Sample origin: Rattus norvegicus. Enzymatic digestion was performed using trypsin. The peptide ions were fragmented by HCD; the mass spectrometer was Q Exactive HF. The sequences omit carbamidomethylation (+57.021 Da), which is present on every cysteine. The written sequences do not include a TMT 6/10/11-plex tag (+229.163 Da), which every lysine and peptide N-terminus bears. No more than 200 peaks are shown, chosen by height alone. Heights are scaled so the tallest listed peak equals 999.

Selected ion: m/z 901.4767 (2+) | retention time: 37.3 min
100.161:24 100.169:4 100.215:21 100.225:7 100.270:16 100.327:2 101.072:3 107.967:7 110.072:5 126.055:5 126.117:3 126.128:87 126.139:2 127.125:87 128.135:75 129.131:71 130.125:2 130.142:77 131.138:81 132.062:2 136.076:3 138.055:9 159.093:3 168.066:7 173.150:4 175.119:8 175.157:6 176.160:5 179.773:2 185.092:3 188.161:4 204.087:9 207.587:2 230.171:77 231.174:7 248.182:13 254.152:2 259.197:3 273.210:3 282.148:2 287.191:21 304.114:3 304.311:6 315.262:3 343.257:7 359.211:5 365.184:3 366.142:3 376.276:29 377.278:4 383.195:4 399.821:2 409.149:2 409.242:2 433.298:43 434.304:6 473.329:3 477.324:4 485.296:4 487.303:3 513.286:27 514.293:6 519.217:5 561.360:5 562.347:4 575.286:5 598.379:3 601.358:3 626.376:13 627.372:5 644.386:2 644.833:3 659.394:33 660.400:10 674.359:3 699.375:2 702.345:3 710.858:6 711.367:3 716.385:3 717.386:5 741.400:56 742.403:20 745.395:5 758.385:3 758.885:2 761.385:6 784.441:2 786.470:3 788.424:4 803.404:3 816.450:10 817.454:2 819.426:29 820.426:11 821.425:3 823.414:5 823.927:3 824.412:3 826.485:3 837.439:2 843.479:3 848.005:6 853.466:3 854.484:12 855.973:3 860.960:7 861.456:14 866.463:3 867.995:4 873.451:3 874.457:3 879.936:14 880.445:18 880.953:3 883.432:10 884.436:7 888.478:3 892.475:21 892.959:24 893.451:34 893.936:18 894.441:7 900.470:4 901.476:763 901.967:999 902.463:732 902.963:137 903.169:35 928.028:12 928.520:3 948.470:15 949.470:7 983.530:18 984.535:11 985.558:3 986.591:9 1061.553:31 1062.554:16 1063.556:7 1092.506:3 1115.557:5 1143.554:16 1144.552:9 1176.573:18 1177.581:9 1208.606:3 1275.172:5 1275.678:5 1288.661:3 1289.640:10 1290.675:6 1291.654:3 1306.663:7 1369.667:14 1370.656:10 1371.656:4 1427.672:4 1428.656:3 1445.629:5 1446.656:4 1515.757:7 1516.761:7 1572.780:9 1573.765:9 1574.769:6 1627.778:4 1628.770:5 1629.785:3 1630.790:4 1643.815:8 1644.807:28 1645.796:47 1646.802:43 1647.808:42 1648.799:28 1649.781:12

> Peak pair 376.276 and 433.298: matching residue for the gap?
With a residue mass of 57.021, glycine (G) matches the gap of 57.022.

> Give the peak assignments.
reporter 126.12
reporter 126.13
reporter 127.13
reporter 128.14
reporter 129.13
reporter 130.14
reporter 131.14
cleaved tag 230.17
cleaved tag 13C 231.17
a1 259.20
b1 287.19
y1 376.28
y1 13C 377.28
y2 433.30
y2 13C 434.30
a3 485.30
b3 513.29
b3 13C 514.29
y3 562.35
a4 598.38
b4 626.38
y4 659.39
y4 13C 660.40
b5 741.40
b5 13C 742.40
y11^2+ 758.39
y11^2+ 13C 758.89
y5 819.43
y5 13C 820.43
y5 13C2 821.43
a6 826.49
b6 854.48
parent-H2O^2+ 892.48
parent-NH3^2+ 892.96
parent^2+ 901.48
y6 948.47
y6 13C 949.47
b7 983.53
b7 13C 984.54
y7 1061.55
y7 13C 1062.55
y7 13C2 1063.56
a8 1115.56
b8 1143.55
b8 13C 1144.55
y8 1176.57
y8 13C 1177.58
b10 1369.67
y11 1515.76
y11 13C 1516.76

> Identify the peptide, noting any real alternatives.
{"GPEIDIECPEGK": 0.99}

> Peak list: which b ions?
b1, b3, b4, b5, b6, b7, b8 and b10.

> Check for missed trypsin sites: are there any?
No, none.

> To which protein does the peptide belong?
AHNAK nucleoprotein (Ahnak, A0ABK0LFP9), residues 4218 to 4229.

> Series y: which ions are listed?
y1, y2, y3, y4, y5, y6, y7, y8 and y11.